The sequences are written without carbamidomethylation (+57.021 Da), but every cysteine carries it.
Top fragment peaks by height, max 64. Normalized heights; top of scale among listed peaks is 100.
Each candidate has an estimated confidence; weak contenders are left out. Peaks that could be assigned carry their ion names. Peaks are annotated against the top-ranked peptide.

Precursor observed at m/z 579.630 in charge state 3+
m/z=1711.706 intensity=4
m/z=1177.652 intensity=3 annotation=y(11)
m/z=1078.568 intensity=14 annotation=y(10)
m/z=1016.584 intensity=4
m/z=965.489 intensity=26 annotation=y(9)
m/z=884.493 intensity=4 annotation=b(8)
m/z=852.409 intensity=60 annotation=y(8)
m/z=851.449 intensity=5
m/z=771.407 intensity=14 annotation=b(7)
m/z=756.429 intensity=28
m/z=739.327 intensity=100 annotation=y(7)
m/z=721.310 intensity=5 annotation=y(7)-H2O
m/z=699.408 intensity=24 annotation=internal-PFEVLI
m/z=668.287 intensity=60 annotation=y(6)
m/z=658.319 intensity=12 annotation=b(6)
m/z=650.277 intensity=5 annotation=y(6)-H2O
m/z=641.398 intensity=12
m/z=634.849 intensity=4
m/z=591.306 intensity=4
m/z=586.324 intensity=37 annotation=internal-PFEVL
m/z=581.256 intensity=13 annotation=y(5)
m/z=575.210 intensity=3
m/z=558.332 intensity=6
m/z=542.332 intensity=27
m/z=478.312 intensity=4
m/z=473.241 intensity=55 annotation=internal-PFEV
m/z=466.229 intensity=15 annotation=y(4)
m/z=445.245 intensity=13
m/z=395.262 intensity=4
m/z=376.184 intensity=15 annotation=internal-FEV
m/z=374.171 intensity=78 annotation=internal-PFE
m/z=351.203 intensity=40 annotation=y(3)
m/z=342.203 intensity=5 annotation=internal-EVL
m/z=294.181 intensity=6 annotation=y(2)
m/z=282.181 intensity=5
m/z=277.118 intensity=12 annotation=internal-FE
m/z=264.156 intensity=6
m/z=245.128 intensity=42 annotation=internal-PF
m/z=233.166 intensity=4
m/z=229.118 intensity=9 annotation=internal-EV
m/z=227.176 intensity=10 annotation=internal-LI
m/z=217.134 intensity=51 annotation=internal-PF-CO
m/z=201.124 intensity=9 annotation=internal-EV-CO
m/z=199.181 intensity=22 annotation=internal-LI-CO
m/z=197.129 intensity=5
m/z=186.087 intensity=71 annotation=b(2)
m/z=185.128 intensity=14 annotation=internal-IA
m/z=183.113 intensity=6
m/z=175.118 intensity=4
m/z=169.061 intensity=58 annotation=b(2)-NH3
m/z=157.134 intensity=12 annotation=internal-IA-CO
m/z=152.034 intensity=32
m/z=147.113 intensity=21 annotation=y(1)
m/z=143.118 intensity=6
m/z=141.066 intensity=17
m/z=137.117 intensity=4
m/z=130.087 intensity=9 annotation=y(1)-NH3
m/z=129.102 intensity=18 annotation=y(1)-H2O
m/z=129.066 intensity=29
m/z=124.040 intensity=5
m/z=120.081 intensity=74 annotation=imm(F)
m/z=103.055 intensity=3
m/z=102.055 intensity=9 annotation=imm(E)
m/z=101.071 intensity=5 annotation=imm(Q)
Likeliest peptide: GQPFEVLIIASDDGFK with an M+1 precursor
Assignment confidence: 90%
Modified residues: none
Calculated monoisotopic mass: 1734.8829 Da
From protein: Galectin-7 (LGALS7, P47929)
Position in protein: 84-99
Organism: Homo sapiens
Measured neutral mass: 1735.868 Da (M+1 peak)
Residues whose order the peaks leave open: G1-Q2, P3-E5

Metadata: The sample is from Homo sapiens. The sample: material: formalin-fixed paraffin-embedded tumor tissue; clinical group: diffuse large B-cell lymphoma; mixed: patient tumor and super-SILAC cell line standard; extract: tryptic peptides, strong anion exchange fractionation. The digest was prepared with trypsin. Frag. method: HCD.